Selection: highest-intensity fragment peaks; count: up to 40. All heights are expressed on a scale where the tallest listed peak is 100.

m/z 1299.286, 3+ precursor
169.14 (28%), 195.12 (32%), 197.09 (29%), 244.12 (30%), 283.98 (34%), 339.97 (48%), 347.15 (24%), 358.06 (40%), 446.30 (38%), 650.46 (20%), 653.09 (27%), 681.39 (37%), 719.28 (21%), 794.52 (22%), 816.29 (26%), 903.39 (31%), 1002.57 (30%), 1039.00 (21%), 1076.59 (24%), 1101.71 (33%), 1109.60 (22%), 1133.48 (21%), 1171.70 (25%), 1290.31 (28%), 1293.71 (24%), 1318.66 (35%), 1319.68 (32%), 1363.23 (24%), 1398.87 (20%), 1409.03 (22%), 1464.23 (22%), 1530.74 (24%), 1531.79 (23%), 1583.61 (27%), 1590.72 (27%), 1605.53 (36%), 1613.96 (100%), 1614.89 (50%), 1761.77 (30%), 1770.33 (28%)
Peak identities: y3 at 347.15, y4 at 446.30, y8 at 816.29, y9 at 903.39, y10 at 1002.57, y11 at 1101.71, y25^2 at 1363.23, y32^2 at 1770.33, b2 at 195.12, b3 at 358.06, b6 at 681.39, b7 at 794.52, b10 at 1171.70, b11 at 1318.66, b13 at 1530.74, b15 at 1761.77, precursor-H2O^3 at 1293.71, b11 M+1 at 1319.68, b13 M+1 at 1531.79
Match: HGYPLIIYDVFPDAC[+57.0215]KEFQDAGEQ[+0.9840]VVSSPADVAEK (30%); or HGYPLIIYDVFPDAC[+57.0215]KEFQ[+0.9840]DAGEQVVSSPADVAEK (30%); or HGYPLIIYDVFPDAC[+57.0215]KEFQDAGEQVVSSPADVAEK selected as M+1 (25%); or anything else (15%)
Source protein: 3-hydroxyisobutyrate dehydrogenase, mitochondrial (HIBADH, P31937); Position in protein: 61-95

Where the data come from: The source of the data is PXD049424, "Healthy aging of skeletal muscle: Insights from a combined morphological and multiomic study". Species: Homo sapiens. Sample details: material: skeletal muscle biopsy; clinical group: healthy (no neuromuscular disorder); extract: whole tissue protein lysate, tryptic digest. The protease here was trypsin. The spectra come from Orbitrap Fusion Lumos, and fragmentation was by HCD. Fragment m/z values are accurate only to about 0.5.